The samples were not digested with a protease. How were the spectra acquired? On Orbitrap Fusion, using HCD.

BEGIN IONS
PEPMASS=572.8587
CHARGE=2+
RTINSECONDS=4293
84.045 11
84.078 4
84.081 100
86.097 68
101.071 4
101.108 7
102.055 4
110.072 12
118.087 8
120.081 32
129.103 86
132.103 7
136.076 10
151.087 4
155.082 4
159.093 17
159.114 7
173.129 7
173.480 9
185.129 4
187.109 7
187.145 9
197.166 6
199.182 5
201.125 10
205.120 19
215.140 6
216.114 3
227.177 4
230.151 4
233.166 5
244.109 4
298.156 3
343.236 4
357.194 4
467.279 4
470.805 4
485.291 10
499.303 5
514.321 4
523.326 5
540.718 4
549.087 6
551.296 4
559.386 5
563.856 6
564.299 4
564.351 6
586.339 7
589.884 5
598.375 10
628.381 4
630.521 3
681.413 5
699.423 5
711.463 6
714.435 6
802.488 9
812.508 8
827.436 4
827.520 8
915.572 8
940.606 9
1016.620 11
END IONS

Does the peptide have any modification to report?
No.

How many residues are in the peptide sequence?
10 residues.

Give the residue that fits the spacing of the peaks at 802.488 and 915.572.
The gap amounts to 113.084; the matching residue is leucine or isoleucine (L/I) at residue mass 113.084.

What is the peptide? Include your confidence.
#1 KTIGWKLLSV [99%]

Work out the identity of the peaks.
{"84.081": "immonium K-NH3", "86.097": "immonium L/I", "101.108": "a1", "118.087": "y1", "159.093": "immonium W", "187.109": "y2-H2O", "205.120": "y2", "230.151": "b2", "343.236": "b3", "357.194": "internal IGW", "470.805": "b8++", "485.291": "internal IGWK", "514.321": "b9++", "559.386": "y5", "563.856": "precursor-H2O++", "564.351": "precursor-NH3++", "586.339": "b5", "714.435": "b6", "802.488": "y7", "827.520": "b7", "915.572": "y8", "940.606": "b8", "1016.620": "y9"}

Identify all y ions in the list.
y1, y2, y5, y7, y8 and y9.

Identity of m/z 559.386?
At m/z 559.386: y5, corresponding to the last 5 residues (KLLSV), charge 1+.